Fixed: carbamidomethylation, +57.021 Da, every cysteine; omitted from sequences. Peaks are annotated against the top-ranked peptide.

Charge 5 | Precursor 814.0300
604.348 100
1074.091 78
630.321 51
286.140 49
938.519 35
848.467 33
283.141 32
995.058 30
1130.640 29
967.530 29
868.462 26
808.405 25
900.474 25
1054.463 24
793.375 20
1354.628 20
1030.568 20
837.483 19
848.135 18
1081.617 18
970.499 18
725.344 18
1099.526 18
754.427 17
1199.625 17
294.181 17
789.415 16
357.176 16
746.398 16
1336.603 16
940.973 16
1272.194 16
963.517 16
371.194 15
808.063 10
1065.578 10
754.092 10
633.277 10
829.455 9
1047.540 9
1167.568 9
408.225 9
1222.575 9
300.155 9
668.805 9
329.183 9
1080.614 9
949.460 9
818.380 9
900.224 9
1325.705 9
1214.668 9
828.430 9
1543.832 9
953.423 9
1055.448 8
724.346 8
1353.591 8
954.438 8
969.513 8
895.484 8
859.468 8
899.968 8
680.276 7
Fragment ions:
294.181 y2 +FK
408.225 y3 +N
604.348 y5 +PV
837.483 y14^2
938.519 y16^2 +SD
995.058 y17^2 +L
1030.568 y18^2 +A
1074.091 y19^2 +S
1130.640 y20^2 +L
754.092 y20^3
848.135 y23^3 +PNA
286.140 b3 +VAD
357.176 b4 +A
1543.832 y13-NH3
1065.578 y19-NH3^2
1214.668 y22-NH3^2
630.321 b13-H2O^2
329.183 a4
283.141 int(PNA)
300.155 int(DAL)
371.194 int(ADAL)
754.427 y20^3 13C
848.467 y23^3 13C
Ranked matches: {"VADALTNAVAHVDDMPNALSALSDLHAHKLRVDPVNFK as its M+1 isotope": "moderate, 65%", "VADALTNAVAHVDDMPN(+0.98)ALSALSDLHAHKLRVDPVNFK": "very low, 25%"}
Protein's organism: Homo sapiens

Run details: The sample was obtained from Homo sapiens. The sample: material: colon mucosa biopsy (sigmoid); clinical group: ulcerative colitis (non-inflamed tissue); method: nanoLC C18, Q Exactive Plus, positive DDA, label-free. Proteolysis was carried out with trypsin. Frag. method: HCD.